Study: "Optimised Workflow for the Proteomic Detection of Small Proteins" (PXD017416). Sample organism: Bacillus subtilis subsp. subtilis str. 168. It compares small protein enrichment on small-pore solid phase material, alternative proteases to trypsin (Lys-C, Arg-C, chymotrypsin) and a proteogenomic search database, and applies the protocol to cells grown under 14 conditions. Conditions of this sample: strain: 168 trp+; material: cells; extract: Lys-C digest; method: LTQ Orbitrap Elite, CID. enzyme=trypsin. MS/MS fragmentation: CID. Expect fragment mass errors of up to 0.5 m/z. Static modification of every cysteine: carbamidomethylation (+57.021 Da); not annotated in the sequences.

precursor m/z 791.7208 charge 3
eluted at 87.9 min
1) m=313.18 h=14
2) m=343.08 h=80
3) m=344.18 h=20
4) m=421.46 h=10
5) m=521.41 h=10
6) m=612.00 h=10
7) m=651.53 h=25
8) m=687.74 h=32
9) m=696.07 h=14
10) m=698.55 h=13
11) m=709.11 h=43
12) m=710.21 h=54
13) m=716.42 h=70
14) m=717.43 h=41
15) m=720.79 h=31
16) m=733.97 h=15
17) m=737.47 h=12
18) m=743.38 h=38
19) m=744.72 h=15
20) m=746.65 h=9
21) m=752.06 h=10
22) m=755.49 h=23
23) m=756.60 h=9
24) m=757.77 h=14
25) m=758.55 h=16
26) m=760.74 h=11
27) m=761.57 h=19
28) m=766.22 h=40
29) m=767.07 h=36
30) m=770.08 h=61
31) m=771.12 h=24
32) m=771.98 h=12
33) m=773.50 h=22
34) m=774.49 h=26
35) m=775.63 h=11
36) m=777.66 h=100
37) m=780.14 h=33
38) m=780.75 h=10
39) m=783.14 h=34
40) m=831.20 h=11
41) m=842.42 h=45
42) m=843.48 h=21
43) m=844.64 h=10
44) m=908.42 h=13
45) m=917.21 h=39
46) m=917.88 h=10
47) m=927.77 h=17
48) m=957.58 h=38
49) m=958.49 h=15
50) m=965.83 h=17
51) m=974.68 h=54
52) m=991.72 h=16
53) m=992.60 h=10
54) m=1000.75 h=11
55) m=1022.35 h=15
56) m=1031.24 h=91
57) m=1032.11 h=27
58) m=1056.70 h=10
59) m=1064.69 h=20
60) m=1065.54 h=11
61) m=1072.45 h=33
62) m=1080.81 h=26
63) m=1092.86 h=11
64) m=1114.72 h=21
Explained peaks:
313.18 b3
521.41 y4
651.53 b11++
687.74 y17+++
709.11 b12++ or y12++
710.21 b18+++
720.79 y18+++
743.38 b19+++
755.49 y6
756.60 y6 iso1
766.22 b13++
842.42 y7
843.48 y7 iso1
917.21 y15++
957.58 y8
958.49 y8 iso1
974.68 y16++
1000.75 b17++
1031.24 y17++
1064.69 b18++
1072.45 y9
1080.81 y18++
Best candidate: [+43.0058]-GIVLDMKRETDDDSPHFQVK
How sure: likely
Precursor neutral mass: 2372.141 Da